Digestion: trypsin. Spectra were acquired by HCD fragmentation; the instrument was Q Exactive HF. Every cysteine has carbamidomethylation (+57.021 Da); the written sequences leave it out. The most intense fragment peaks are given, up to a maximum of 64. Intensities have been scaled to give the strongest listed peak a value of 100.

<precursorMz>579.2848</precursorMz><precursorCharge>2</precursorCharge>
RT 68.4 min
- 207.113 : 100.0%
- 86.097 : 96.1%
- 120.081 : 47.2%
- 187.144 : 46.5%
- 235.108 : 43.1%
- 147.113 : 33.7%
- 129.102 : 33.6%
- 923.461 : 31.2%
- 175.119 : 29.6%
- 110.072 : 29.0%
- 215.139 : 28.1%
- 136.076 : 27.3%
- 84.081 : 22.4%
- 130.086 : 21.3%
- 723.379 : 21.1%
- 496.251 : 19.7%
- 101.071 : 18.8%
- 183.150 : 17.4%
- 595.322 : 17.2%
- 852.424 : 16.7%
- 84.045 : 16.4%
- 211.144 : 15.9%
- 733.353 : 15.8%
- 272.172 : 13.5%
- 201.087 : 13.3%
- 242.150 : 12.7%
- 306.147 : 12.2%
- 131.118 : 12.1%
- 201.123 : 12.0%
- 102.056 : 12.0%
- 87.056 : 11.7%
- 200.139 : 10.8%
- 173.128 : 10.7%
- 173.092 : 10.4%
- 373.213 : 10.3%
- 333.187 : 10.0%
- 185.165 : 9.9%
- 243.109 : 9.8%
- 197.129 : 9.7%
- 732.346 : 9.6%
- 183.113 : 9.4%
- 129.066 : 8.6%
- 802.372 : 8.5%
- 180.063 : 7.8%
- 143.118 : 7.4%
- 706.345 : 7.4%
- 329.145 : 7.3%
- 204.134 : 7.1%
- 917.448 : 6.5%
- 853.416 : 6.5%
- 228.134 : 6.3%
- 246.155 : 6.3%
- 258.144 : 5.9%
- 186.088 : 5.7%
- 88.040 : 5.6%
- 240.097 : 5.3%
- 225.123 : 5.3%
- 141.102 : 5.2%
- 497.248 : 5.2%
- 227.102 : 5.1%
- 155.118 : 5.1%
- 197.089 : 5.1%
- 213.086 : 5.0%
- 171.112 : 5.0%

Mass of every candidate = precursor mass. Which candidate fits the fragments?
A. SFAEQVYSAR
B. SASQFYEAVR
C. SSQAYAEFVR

A, SFAEQVYSAR. b and y ions with a match: 10 for A, 1 for B and 1 for C.

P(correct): 0.99
What each peak is: 207.113 = a2; 120.081 = immonium F; 235.108 = b2; 923.461 = y8; 175.119 = y1; 136.076 = immonium Y; 723.379 = y6; 496.251 = y4; 101.071 = immonium Q; 595.322 = y5; 852.424 = y7; 84.045 = immonium E-H2O; 306.147 = b3; 102.056 = immonium E; 333.187 = y3; 706.345 = y6-NH3; 329.145 = int AEQ; 246.155 = y2